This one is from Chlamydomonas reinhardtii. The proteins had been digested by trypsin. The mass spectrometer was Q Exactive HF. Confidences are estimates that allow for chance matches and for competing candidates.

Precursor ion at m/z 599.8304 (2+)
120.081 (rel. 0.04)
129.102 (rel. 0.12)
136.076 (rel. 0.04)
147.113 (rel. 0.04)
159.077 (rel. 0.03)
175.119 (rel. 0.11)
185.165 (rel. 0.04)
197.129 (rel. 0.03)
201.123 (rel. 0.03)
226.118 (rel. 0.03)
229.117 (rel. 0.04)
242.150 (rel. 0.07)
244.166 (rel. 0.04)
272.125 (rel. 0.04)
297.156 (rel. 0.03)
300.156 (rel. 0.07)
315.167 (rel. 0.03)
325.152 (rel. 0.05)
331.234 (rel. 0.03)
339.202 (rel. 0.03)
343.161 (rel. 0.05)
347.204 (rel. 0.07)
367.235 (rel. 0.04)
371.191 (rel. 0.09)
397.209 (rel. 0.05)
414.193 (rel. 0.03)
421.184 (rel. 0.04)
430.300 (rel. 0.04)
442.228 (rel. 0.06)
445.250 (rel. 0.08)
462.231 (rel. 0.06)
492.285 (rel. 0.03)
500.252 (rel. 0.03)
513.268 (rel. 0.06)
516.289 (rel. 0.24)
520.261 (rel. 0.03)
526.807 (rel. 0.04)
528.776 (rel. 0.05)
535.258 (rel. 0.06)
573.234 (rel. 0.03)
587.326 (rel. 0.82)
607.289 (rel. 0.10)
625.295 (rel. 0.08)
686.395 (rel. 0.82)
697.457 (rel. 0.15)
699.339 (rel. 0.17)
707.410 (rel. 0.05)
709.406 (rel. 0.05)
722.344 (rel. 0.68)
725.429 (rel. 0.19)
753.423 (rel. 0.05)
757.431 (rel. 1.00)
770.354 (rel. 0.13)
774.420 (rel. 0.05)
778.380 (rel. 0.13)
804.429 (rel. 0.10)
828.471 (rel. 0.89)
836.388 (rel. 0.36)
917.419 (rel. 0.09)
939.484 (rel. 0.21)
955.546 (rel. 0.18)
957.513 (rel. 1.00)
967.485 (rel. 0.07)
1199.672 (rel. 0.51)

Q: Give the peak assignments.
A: 175.119 y1, 445.250 y4, 516.289 y5, 587.326 y6, 686.395 y7, 757.431 y8, 828.471 y9, 957.513 y10, 242.150 b3, 371.191 b4, 442.228 b5, 513.268 b6, 201.123 int VE-CO, 229.117 int VE, 272.125 int EAA, 300.156 int AVE

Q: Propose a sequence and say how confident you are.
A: AAVEAAVAAAQAR
Certainty: 0.99

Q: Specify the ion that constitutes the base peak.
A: mz=957.513; ion=y10; description=the last 10 residues (EAAVAAAQAR), charge 1+

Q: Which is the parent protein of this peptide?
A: Uncharacterized protein (CHLRE_01g049900v5, A0A2K3E7Y7), residues 231 to 243.